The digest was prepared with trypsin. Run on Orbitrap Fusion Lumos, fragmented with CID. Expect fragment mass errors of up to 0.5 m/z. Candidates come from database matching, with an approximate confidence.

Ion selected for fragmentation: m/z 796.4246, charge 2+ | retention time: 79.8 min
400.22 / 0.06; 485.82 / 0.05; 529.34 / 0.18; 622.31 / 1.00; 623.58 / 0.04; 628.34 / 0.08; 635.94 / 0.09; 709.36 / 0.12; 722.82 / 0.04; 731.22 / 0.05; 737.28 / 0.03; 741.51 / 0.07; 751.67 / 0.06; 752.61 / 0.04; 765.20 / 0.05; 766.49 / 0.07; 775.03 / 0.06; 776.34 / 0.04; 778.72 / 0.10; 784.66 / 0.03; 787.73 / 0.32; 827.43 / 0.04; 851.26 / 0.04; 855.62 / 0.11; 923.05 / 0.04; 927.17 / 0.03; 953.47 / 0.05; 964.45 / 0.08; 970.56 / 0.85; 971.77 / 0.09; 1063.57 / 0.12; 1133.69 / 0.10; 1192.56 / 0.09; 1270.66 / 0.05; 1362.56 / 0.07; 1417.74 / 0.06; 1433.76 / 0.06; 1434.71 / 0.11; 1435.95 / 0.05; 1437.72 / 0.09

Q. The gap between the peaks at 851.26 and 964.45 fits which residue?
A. Observed 113.19, residue mass 113.08, matched to leucine or isoleucine (L/I).

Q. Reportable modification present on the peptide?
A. Yes, this peptide has a TMT 6/10/11-plex tag on the N-terminus.

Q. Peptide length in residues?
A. Number of residues: 11.

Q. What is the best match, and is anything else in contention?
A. (+229.16)-GLEVINDYHFR, firm

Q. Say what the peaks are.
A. 400.22 = b2 | 529.34 = b3 | 622.31 = y4 | 628.34 = b4 | 635.94 = b9²⁺ | 709.36 = b10²⁺ | 737.28 = y5 | 741.51 = b5 | 787.73 = prec-H2O²⁺ | 851.26 = y6 | 855.62 = b6 | 953.47 = b7-NH3 | 964.45 = y7 | 970.56 = b7 | 1063.57 = y8 | 1133.69 = b8 | 1192.56 = y9 | 1270.66 = b9 | 1417.74 = b10

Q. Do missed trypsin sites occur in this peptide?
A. It has none.